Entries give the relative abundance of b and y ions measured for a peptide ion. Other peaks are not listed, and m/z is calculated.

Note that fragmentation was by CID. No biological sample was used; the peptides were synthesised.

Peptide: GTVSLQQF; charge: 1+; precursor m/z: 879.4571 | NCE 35
822.436 -- 1 [y7]
721.388 -- 17 [y6]
714.378 -- 100 [b7]
622.320 -- 27 [y5]
586.320 -- 42 [b6]
535.287 -- 9 [y4]
458.261 -- 18 [b5]
422.203 -- 48 [y3]
345.177 -- 2 [b4]
294.145 -- 9 [y2]

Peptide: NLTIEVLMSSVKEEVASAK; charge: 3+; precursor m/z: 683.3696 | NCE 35
967.529 -- 1 [y18²⁺]
910.987 -- 100 [y17²⁺]
861.468 -- 10 [y8]
860.464 -- 35 [y16²⁺]
803.921 -- 19 [y15²⁺]
787.411 -- 2 [b14²⁺]
739.400 -- 5 [y14²⁺]
689.866 -- 2 [y13²⁺]
658.368 -- 2 [b12²⁺]
633.324 -- 4 [y12²⁺]
571.309 -- 1 [b5]
567.804 -- 2 [y11²⁺]
524.288 -- 2 [y10²⁺]
329.182 -- 2 [b3]
228.134 -- 4 [b2]

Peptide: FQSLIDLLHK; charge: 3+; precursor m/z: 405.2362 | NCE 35
738.451 -- 6 [y6]
704.361 -- 6 [b6]
625.367 -- 15 [y5]
589.334 -- 1 [b5]
534.298 -- 6 [b9²⁺]
533.816 -- 13 [y9²⁺]
510.340 -- 5 [y4]
476.250 -- 6 [b4]
469.787 -- 100 [y8²⁺]
426.271 -- 4 [y7²⁺]
397.256 -- 11 [y3]
369.729 -- 10 [y6²⁺]
363.166 -- 3 [b3]
313.187 -- 6 [y5²⁺]
284.172 -- 4 [y2]
276.134 -- 24 [b2]
255.674 -- 18 [y4²⁺]
199.132 -- 1 [y3²⁺]
147.113 -- 1 [y1]

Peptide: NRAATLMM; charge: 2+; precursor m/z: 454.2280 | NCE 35
758.398 -- 100 [b7]
637.305 -- 6 [y6]
627.357 -- 58 [b6]
566.268 -- 1 [y5]
514.273 -- 14 [b5]
495.231 -- 14 [y4]
413.226 -- 20 [b4]
394.183 -- 11 [y3]
379.703 -- 53 [b7²⁺]
342.188 -- 11 [b3]
314.182 -- 4 [b6²⁺]
281.099 -- 37 [y2]
271.151 -- 6 [b2]
150.058 -- 29 [y1]

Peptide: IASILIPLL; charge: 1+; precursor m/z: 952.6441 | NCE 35
839.560 -- 3 [y8]
821.549 -- 100 [b8]
768.523 -- 4 [y7]
708.465 -- 44 [b7]
681.491 -- 7 [y6]
611.413 -- 26 [b6]
568.407 -- 18 [y5]
498.329 -- 26 [b5]
455.323 -- 83 [y4]
385.245 -- 7 [b4]
342.239 -- 1 [y3]

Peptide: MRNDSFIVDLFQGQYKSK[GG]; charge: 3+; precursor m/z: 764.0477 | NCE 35
1651.790 -- 1 [b14]
1466.710 -- 3 [b12]
1426.733 -- 2 [y11]
1338.651 -- 11 [b11]
1327.664 -- 4 [y10]
1212.637 -- 3 [y9]
1191.583 -- 29 [b10]
1099.553 -- 24 [y8]
1080.048 -- 18 [y17²⁺]
1078.499 -- 33 [b9]
1015.494 -- 18 [b17²⁺]
1001.997 -- 1 [y16²⁺]
971.978 -- 26 [b16²⁺]
963.472 -- 29 [b8]
952.485 -- 23 [y7]
944.976 -- 1 [y15²⁺]
907.930 -- 12 [b15²⁺]
887.462 -- 2 [y14²⁺]
864.403 -- 29 [b7]
843.946 -- 2 [y13²⁺]
826.398 -- 20 [b14²⁺]
824.426 -- 100 [y6]
770.412 -- 2 [y12²⁺]
767.405 -- 1 [y5]
751.319 -- 18 [b6]
733.858 -- 11 [b12²⁺]
713.870 -- 6 [y11²⁺]
669.829 -- 12 [b11²⁺]
664.336 -- 6 [y10²⁺]
639.346 -- 36 [y4]
606.822 -- 13 [y9²⁺]
604.251 -- 8 [b5]
596.295 -- 15 [b10²⁺]
550.280 -- 10 [y8²⁺]
539.753 -- 34 [b9²⁺]
517.219 -- 7 [b4]
482.239 -- 4 [b8²⁺]
476.283 -- 30 [y3]
432.705 -- 7 [b7²⁺]
412.717 -- 2 [y6²⁺]
402.192 -- 2 [b3]
376.163 -- 3 [b6²⁺]
348.188 -- 26 [y2]
288.149 -- 1 [b2]
261.156 -- 11 [y1]
259.113 -- 1 [b4²⁺]

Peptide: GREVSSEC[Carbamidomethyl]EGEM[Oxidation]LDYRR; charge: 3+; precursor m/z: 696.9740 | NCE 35
1595.631 -- 32 [b14]
1367.520 -- 2 [b12]
1220.485 -- 35 [b11]
1091.442 -- 5 [b10]
1055.494 -- 2 [y8]
1034.421 -- 52 [b9]
1016.447 -- 3 [y16²⁺]
957.901 -- 34 [b16²⁺]
938.396 -- 34 [y15²⁺]
905.378 -- 4 [b8]
873.875 -- 31 [y14²⁺]
869.430 -- 3 [y6]
824.341 -- 19 [y13²⁺]
798.319 -- 4 [b14²⁺]
780.825 -- 8 [y12²⁺]
745.348 -- 54 [b7]
737.308 -- 4 [y11²⁺]
722.394 -- 4 [y5]
672.787 -- 45 [y10²⁺]
616.305 -- 13 [b6]
610.746 -- 6 [b11²⁺]
609.310 -- 8 [y4]
592.772 -- 23 [y9²⁺]
546.225 -- 4 [b10²⁺]
529.273 -- 13 [b5]
528.251 -- 47 [y8²⁺]
517.714 -- 5 [b9²⁺]
499.740 -- 22 [y7²⁺]
494.283 -- 19 [y3]
453.193 -- 2 [b8²⁺]
442.241 -- 7 [b4]
435.219 -- 16 [y6²⁺]
373.177 -- 5 [b7²⁺]
361.701 -- 5 [y5²⁺]
343.172 -- 9 [b3]
331.220 -- 1 [y2]
308.656 -- 2 [b6²⁺]
305.159 -- 3 [y4²⁺]
265.140 -- 11 [b5²⁺]
247.645 -- 100 [y3²⁺]
214.130 -- 5 [b2]

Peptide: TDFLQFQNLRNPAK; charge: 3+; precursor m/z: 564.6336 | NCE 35
795.923 -- 8 [y13²⁺]
773.394 -- 1 [b13²⁺]
738.410 -- 100 [y12²⁺]
664.875 -- 36 [y11²⁺]
608.333 -- 25 [y10²⁺]
605.293 -- 2 [b5]
544.304 -- 16 [y9²⁺]
477.234 -- 4 [b4]
470.770 -- 3 [y8²⁺]
406.741 -- 2 [y7²⁺]
364.150 -- 7 [b3]
217.082 -- 9 [b2]

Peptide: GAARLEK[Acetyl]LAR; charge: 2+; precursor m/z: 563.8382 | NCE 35
998.611 -- 4 [y8]
952.557 -- 85 [b9]
927.573 -- 2 [y7]
881.520 -- 48 [b8]
771.472 -- 93 [y6]
768.436 -- 46 [b7]
658.388 -- 49 [y5]
598.331 -- 74 [b6]
535.327 -- 36 [y9²⁺]
529.346 -- 100 [y4]
499.809 -- 19 [y8²⁺]
476.782 -- 5 [b9²⁺]
469.288 -- 11 [b5]
464.290 -- 12 [y7²⁺]
441.264 -- 17 [b8²⁺]
386.240 -- 2 [y6²⁺]
384.722 -- 16 [b7²⁺]
359.240 -- 15 [y3]
356.204 -- 24 [b4]
329.698 -- 2 [y5²⁺]
299.669 -- 4 [b6²⁺]
246.156 -- 15 [y2]
235.148 -- 2 [b5²⁺]
200.103 -- 2 [b3]
175.119 -- 28 [y1]

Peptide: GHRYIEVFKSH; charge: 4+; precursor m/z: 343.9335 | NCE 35
756.379 -- 6 [b6]
627.336 -- 3 [b5]
617.341 -- 6 [y5]
518.272 -- 28 [y4]
514.252 -- 3 [b4]
511.769 -- 11 [y8²⁺]
501.761 -- 11 [b8²⁺]
439.235 -- 39 [y10³⁺]
430.237 -- 8 [y7²⁺]
428.227 -- 86 [b7²⁺]
406.552 -- 17 [b10³⁺]
393.549 -- 100 [y9³⁺]
378.693 -- 92 [b6²⁺]
373.695 -- 6 [y6²⁺]
371.204 -- 47 [y3]
351.189 -- 6 [b3]
314.172 -- 22 [b5²⁺]
309.174 -- 42 [y5²⁺]
287.161 -- 6 [y7³⁺]
285.821 -- 8 [b7³⁺]
259.640 -- 22 [y4²⁺]
257.630 -- 6 [b4²⁺]
249.466 -- 8 [y6³⁺]
243.109 -- 44 [y2]
195.088 -- 19 [b2]
186.106 -- 3 [y3²⁺]
176.098 -- 8 [b3²⁺]
156.077 -- 22 [y1]
122.058 -- 3 [y2²⁺]

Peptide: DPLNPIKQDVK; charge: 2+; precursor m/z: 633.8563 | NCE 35
1120.600 -- 5 [b10]
1054.625 -- 3 [y9]
1021.531 -- 15 [b9]
941.541 -- 97 [y8]
906.504 -- 3 [b8]
778.446 -- 4 [b7]
576.343 -- 100 [y10²⁺]
527.816 -- 39 [y9²⁺]
489.267 -- 4 [y4]
471.274 -- 65 [y8²⁺]
361.208 -- 2 [y3]
326.171 -- 25 [b3]
246.181 -- 14 [y2]
213.087 -- 3 [b2]